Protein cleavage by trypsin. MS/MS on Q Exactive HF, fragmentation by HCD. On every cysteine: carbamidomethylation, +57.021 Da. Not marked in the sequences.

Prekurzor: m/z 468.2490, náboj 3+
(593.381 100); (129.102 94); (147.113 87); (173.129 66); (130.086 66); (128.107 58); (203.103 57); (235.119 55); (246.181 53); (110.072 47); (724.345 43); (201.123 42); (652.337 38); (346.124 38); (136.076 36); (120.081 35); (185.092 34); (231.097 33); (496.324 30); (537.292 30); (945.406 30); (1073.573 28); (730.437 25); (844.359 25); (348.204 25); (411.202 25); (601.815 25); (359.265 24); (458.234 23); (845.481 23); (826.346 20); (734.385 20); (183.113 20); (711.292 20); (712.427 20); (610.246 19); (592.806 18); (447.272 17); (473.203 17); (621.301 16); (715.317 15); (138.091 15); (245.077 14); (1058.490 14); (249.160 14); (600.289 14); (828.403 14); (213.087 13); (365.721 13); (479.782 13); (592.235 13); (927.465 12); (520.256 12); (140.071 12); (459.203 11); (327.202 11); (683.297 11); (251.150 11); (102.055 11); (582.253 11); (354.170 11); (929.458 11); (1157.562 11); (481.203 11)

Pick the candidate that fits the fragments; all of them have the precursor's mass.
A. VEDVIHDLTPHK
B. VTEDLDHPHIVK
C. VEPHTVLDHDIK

Candidate B. Counting the matched b and y ions gives 2 for A, 14 for B and 2 for C.

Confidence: 99%
Peaks accounted for: 102.055: imm(E) | 110.072: imm(H) | 129.102: y1-H2O | 130.086: y1-NH3 | 147.113: y1 | 173.129: a2 | 183.113: b2-H2O | 201.123: b2 | 203.103: internal TE-CO | 213.087: internal TE-H2O | 231.097: internal TE | 235.119: internal HP | 245.077: internal ED | 246.181: y2 | 251.150: internal HI | 346.124: internal TED | 348.204: internal PHI | 359.265: y3 | 365.721: y6++ | 447.272: internal PHIV | 479.782: y8++ | 481.203: internal DLDH | 496.324: y4 | 537.292: y9++ | 592.806: y10-H2O++ | 593.381: y5 | 601.815: y10++ | 652.337: y11++ | 730.437: y6 | 1073.573: y9 | 1157.562: b10